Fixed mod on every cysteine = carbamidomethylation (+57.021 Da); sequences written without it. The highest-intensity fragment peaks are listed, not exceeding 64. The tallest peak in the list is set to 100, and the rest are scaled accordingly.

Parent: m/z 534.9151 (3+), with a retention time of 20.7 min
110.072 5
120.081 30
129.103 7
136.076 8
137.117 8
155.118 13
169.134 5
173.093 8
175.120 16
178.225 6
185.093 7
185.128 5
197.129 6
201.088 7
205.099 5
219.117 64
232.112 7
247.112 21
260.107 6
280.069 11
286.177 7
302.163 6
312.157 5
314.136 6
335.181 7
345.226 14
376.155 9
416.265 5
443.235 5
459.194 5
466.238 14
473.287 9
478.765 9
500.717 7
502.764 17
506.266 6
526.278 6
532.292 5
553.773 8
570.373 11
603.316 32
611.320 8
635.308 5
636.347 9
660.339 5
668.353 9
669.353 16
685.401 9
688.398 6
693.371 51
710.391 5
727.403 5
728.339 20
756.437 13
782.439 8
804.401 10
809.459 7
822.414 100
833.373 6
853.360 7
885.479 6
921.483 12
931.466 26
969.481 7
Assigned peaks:
- 185.128: y1
- 506.266: y4
- 603.316: y5
- 302.163: y5++
- 833.373: y7
- 969.481: y8
- 553.773: y9++
- 635.308: y10++
- 728.339: y12++
- 205.099: b2
- 500.717: b8++
- 110.072: imm H
- 120.081: imm F
- 136.076: imm Y
Rank 1: FGEYHK(+8)DDPSSFR(+10)
Conf.: 99%
Calculated mass: 1601.7229 Da
Bond coverage: 9 of 12
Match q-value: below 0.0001
Precursor neutral mass: 1601.723 Da

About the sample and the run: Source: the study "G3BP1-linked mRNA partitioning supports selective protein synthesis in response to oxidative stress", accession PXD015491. Sample from Homo sapiens. The protein sample was treated with trypsin for digestion. Instrument: Orbitrap Fusion Lumos; fragmentation: HCD.